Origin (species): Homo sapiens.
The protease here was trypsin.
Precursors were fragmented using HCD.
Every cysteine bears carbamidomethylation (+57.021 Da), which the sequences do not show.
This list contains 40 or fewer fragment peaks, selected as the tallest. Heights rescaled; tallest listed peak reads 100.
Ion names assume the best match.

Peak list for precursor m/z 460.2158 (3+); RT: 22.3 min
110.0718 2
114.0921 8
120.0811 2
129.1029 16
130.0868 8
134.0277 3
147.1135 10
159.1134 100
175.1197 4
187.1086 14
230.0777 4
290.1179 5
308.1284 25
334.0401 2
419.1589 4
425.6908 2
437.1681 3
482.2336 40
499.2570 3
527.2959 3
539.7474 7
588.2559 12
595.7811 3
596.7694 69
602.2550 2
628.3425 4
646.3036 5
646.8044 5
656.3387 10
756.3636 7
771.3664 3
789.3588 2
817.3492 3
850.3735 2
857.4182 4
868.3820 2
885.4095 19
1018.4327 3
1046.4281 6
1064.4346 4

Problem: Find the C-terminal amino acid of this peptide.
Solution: That is lysine (K).

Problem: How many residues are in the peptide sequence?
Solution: 11 amino acid residues.

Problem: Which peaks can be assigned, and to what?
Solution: y1 at 147.1135; y6 at 850.3735; y6^2 at 425.6908; y7^2 at 482.2336; y8^2 at 539.7474; y9^2 at 596.7694; y10^2 at 646.3036; b2 at 187.1086; y1-18 at 129.1029; y1-17 at 130.0868; y2-17 at 290.1179; y3-17 at 419.1589; y9-17^2 at 588.2559; a2 at 159.1134; internal ND at 230.0777; y10^2 isotope at 646.8044

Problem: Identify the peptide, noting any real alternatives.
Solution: SVNDLRQ[+0.9840]EECK
Est. probability: 0.99

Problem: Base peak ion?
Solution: The signal at m/z 159.1134 corresponds to a2, namely the first 2 residues (SV), charge 1+, minus CO.